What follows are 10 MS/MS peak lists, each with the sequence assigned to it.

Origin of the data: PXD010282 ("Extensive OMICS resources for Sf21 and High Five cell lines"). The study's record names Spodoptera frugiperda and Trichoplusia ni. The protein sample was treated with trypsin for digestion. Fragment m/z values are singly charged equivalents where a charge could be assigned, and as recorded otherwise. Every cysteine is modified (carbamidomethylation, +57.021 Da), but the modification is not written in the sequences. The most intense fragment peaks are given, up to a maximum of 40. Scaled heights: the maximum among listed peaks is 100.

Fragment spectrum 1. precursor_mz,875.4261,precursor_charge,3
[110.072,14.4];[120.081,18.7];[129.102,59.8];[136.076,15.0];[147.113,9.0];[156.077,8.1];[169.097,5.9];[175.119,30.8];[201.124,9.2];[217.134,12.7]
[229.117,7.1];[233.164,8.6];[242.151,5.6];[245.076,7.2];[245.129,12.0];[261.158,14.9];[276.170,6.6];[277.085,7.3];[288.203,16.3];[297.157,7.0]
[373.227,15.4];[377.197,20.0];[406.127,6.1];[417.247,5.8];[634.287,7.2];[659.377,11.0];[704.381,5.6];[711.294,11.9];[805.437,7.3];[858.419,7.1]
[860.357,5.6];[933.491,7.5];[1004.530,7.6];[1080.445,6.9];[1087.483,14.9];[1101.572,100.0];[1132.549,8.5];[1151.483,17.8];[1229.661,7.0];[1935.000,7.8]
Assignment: M[Oxidation]EEFHGLYGAPFKPAQTLVDMAR
Probability correct: 0.99
Order taken from the database: M1-E2, F4-H5, G6-L7, Y8-G9, P11-F12, L18-D20, M21-A22
Peak annotations: {"1101.572": "y10", "175.119": "y1", "377.197": "y3", "120.081": "imm. F", "1151.483": "b10", "373.227": "int(PFK)", "136.076": "imm. Y", "1087.483": "b10-CH4SO", "110.072": "imm. H", "217.134": "int(PF-CO)", "245.129": "int(PF)", "1935.000": "y18", "1004.530": "y9", "933.491": "y8", "805.437": "y7", "277.085": "b2", "1229.661": "y11", "297.157": "int(PAQ)", "1080.445": "b9", "276.170": "int(FK)", "406.127": "b3", "169.097": "int(AP)", "860.357": "b7", "704.381": "y6"}

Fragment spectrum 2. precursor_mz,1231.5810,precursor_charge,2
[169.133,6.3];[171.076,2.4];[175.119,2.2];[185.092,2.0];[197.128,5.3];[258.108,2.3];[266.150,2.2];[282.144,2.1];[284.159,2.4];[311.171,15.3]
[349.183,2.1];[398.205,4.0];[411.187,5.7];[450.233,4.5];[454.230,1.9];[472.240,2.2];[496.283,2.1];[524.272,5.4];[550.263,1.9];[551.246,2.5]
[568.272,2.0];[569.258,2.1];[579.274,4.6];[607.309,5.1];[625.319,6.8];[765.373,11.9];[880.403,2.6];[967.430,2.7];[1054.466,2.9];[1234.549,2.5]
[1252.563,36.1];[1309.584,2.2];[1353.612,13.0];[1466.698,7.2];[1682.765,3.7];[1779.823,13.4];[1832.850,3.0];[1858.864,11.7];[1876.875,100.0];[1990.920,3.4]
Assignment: TSSPVNPPSELTPTSSDSVETSSR
Probability correct: 0.99
Order taken from the database: T1-V5, S9-E10, P13-T14, S18-V19
Peak annotations: {"1876.875": "y18", "1252.563": "y12", "311.171": "int(PVN)", "1779.823": "y17", "1353.612": "y13", "765.373": "y7", "1858.864": "y18-H2O", "1466.698": "y14", "625.319": "int(PPSELT)", "169.133": "int(PV-CO)", "411.187": "int(PPSE)", "524.272": "int(PPSEL)", "197.128": "int(PV)", "579.274": "y5", "450.233": "y4", "398.205": "int(SPVN)", "1682.765": "y16", "1990.920": "y19", "1054.466": "y10", "967.430": "y9", "880.403": "y8", "1234.549": "y12-H2O", "284.159": "int(SPV)", "171.076": "b2-H2O", "258.108": "b3-H2O", "266.150": "int(SPV-H2O)", "472.240": "b5", "175.119": "y1", "349.183": "y3", "569.258": "b6-NH3", "282.144": "int(PPS)", "568.272": "b6-H2O", "185.092": "int(SP)", "454.230": "b5-H2O"}

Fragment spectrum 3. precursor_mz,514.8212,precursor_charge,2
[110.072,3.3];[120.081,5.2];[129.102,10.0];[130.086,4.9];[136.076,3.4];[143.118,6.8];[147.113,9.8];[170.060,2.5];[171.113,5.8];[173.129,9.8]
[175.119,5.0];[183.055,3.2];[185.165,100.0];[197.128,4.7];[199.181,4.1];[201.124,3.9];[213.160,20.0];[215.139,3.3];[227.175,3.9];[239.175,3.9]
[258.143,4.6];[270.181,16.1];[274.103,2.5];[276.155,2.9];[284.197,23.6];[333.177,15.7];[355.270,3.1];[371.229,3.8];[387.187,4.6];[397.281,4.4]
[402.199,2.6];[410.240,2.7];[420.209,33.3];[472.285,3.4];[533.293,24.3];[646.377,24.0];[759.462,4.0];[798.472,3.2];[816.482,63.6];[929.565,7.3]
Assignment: VIGIILSGEK
Probability correct: 0.99
Order taken from the database: none
Peak annotations: {"185.165": "a2", "816.482": "y8", "420.209": "y4", "533.293": "y5", "646.377": "y6", "284.197": "int(IGI)", "213.160": "b2", "270.181": "b3", "333.177": "y3", "129.102": "y1-H2O", "173.129": "int(LS-CO)", "147.113": "y1", "929.565": "y9", "143.118": "int(IG-CO)", "171.113": "int(IG)", "130.086": "y1-NH3", "258.143": "y2-H2O", "387.187": "int(LSGE)", "397.281": "int(IGII)", "199.181": "int(II-CO)", "759.462": "y7", "201.124": "int(LS)", "227.175": "int(II)", "371.229": "y7-H2O++", "798.472": "y8-H2O", "276.155": "y2", "402.199": "y4-H2O", "274.103": "int(SGE)"}

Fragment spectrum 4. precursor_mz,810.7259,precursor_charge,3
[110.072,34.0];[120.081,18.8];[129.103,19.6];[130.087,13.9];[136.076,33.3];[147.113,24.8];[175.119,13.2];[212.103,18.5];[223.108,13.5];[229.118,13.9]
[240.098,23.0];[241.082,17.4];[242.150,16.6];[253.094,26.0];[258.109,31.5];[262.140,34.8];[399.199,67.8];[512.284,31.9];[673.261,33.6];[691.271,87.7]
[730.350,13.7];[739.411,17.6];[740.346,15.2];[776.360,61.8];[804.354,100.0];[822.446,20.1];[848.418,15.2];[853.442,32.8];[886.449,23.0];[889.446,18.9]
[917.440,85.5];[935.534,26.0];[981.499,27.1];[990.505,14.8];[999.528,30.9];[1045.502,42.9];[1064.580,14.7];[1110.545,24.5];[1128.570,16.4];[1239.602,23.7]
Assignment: EREEM[Oxidation]ILQEQELM[Oxidation]NLLHDK
Probability correct: 0.99
Order taken from the database: E1-M5, E9-Q10, N14-L15
Peak annotations: {"804.354": "b6", "691.271": "b5", "917.440": "b7", "399.199": "y3", "776.360": "a6", "1045.502": "b8", "262.140": "y2", "110.072": "imm. H", "673.261": "b5-H2O", "853.442": "b7-CH4SO", "512.284": "y4", "258.109": "int(QE)", "999.528": "y8", "981.499": "b8-CH4SO", "253.094": "int(HD)", "935.534": "y8-CH4SO", "147.113": "y1", "1110.545": "b9-CH4SO", "1239.602": "y10-NH3", "886.449": "y7", "240.098": "int(QE-H2O)", "822.446": "y7-CH4SO", "129.103": "y1-H2O", "889.446": "a7", "739.411": "y6", "242.150": "int(LQ)", "1128.570": "y9", "1064.580": "y9-CH4SO", "130.087": "y1-NH3"}

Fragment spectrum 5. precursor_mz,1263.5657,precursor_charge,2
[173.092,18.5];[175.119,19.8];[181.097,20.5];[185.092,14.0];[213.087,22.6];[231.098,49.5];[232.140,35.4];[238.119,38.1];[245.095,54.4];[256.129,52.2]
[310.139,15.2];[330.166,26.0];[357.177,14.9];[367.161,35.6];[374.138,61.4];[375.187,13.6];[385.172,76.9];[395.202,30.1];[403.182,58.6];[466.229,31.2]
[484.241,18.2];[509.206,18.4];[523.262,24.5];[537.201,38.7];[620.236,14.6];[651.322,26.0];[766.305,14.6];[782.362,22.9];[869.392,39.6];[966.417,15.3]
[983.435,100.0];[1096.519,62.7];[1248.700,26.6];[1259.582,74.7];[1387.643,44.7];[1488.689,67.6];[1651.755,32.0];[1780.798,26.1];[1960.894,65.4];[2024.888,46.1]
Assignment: ATTEVPM[Oxidation]EYTQYINSMQQYGR
Probability correct: 0.99
Order taken from the database: A1-T2, T3-E4, P6-M7
Peak annotations: {"983.435": "y8", "385.172": "b4-H2O", "1259.582": "y10", "1488.689": "y12", "1960.894": "y16-CH4SO", "1096.519": "y9", "374.138": "int(PM[Oxidation]E)", "403.182": "b4", "245.095": "int(PM[Oxidation])", "256.129": "b3-H2O", "231.098": "int(TE)", "2024.888": "y16", "1387.643": "y11", "869.392": "y7", "537.201": "int(PM[Oxidation]EY)", "232.140": "y2", "1651.755": "y13", "395.202": "y3", "1780.798": "y14", "651.322": "y5", "330.166": "int(TEV)", "523.262": "y4", "782.362": "y6", "213.087": "int(TE-H2O)", "175.119": "y1", "173.092": "b2", "484.241": "b5-H2O", "966.417": "y8-NH3", "766.305": "int(PM[Oxidation]EYTQ)", "375.187": "a4"}

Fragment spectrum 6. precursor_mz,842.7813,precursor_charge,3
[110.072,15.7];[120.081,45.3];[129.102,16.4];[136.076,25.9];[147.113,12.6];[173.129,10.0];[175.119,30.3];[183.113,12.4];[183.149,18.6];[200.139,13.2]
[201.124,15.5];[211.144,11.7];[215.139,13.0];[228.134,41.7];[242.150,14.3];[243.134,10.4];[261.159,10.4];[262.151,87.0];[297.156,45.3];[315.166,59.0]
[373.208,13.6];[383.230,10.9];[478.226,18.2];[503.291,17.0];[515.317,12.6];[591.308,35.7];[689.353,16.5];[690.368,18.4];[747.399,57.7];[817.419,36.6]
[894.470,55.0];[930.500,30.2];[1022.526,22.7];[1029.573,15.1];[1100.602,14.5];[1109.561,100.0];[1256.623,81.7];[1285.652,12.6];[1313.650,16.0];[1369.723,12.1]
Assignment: LQDSIANHYTGIIAVLQADNLTR
Probability correct: 0.90
Order taken from the database: L1-Q2, D3-I12, A18-D19, N20-T22
Peak annotations: {"817.419": "y7", "175.119": "y1", "930.500": "y8", "136.076": "imm. Y", "503.291": "y4", "689.353": "y6", "1313.650": "b12", "110.072": "imm. H", "1029.573": "y9", "1100.602": "y10", "242.150": "b2", "1285.652": "a12"}

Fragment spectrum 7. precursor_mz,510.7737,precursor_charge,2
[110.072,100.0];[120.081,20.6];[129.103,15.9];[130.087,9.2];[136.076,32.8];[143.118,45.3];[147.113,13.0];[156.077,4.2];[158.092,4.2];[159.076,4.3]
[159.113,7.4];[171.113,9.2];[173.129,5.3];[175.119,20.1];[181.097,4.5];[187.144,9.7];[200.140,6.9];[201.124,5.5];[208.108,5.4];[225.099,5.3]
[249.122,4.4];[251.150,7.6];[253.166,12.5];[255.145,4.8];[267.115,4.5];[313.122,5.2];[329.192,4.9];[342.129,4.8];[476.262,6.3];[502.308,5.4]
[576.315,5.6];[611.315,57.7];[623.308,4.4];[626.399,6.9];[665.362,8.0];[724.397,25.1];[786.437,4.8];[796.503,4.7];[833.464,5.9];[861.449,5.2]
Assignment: GINIEM[Oxidation]LSK
Probability correct: 0.90
Protein's organism: Spodoptera frugiperda; Order taken from the database: G1-I2, N3-I4, E5-S8
Peak annotations: {"143.118": "a2", "129.103": "y1-H2O", "147.113": "y1", "130.087": "y1-NH3", "171.113": "b2", "476.262": "y4-H2O", "786.437": "y7-CH4SO", "623.308": "y5"}

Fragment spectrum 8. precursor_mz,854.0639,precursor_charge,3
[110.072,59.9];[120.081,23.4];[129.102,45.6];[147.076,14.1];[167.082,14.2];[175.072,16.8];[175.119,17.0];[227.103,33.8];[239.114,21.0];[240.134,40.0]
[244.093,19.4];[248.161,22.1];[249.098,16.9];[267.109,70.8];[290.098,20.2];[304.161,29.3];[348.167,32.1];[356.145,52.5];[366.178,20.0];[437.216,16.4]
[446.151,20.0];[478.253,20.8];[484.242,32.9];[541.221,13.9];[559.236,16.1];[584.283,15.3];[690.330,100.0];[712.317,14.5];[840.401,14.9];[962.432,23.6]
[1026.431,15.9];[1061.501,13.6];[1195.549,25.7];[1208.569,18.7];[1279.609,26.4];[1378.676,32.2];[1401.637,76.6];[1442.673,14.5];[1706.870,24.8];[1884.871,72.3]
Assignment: SSSSDLVPEEKPEEENIPDTETK
Probability correct: 0.90
Order taken from the database: S3-V7, P8-K11, P12-I17, P18-D19, T20-E21, T22-K23
Peak annotations: {"690.330": "y6", "1401.637": "y12", "1884.871": "y16", "356.145": "int(PEE)", "129.102": "y1-H2O", "484.242": "int(PEEK)", "248.161": "y2", "478.253": "y4", "290.098": "int(SSD)", "446.151": "b5-H2O", "244.093": "b3-H2O", "175.072": "b2", "559.236": "b6-H2O", "712.317": "int(PEEENI)", "147.076": "a2"}

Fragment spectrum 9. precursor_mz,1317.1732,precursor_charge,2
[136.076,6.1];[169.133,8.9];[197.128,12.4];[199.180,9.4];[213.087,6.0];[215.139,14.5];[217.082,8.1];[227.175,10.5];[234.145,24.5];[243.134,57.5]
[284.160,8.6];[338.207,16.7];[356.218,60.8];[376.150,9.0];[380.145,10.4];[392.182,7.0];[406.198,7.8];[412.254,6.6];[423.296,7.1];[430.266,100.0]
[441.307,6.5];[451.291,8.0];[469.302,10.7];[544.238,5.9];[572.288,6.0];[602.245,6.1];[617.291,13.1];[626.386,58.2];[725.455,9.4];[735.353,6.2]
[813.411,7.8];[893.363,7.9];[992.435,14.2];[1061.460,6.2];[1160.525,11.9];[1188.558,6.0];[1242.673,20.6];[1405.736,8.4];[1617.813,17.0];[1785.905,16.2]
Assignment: ELLIYDTPAPDYPESGFVPVPVSK
Probability correct: 0.90
Protein's organism: Spodoptera frugiperda; Order taken from the database: E1-L2, Y5-T7, P8-A9, P10-D11, P13-F17, P19-V20, P21-V22, S23-K24
Peak annotations: {"430.266": "y4", "356.218": "b3", "626.386": "y6", "243.134": "b2", "234.145": "y2", "1242.673": "y12", "1617.813": "y15", "338.207": "b3-H2O", "1785.905": "y17", "215.139": "a2", "617.291": "int(PESGFV)", "197.128": "int(VP)", "469.302": "b4", "227.175": "int(LL)", "380.145": "int(YDT)", "199.180": "int(LL-CO)", "725.455": "y7", "376.150": "int(PDY)", "169.133": "int(VP-CO)", "284.160": "int(PVS)", "1405.736": "y13", "217.082": "int(DT)", "451.291": "b4-H2O", "392.182": "int(IYD)", "412.254": "y4-H2O", "441.307": "a4", "602.245": "int(PDYPE)", "136.076": "imm. Y", "213.087": "int(PD)", "544.238": "int(PAPDY)"}

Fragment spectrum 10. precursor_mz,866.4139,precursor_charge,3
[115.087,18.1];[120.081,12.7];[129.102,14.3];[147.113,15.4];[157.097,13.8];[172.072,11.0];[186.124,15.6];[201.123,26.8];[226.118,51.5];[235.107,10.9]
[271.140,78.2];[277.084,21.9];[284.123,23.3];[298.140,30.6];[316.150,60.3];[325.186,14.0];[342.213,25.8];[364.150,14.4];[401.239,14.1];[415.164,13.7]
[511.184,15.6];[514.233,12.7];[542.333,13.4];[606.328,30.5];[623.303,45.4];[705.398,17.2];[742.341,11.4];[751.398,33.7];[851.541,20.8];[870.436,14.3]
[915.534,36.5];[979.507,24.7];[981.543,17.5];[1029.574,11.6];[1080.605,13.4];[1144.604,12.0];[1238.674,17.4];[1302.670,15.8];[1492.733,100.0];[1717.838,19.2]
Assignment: VGNVSFEM[Oxidation]PQPGEMVIDKPYSEK
Probability correct: 0.90
Order taken from the database: V1-G2, V4-M8, P9-Q10, P11-V15, I16-D17, P19-E22
Peak annotations: {"1492.733": "y13", "271.140": "b3", "623.303": "y5", "751.398": "y6", "979.507": "y8", "284.123": "int(PGE)", "1717.838": "y15", "511.184": "int(SFEM[Oxidation])", "147.113": "y1", "364.150": "int(SFE)", "129.102": "a2", "157.097": "b2", "415.164": "int(PGEM)", "120.081": "imm. F", "514.233": "int(PGEMV)"}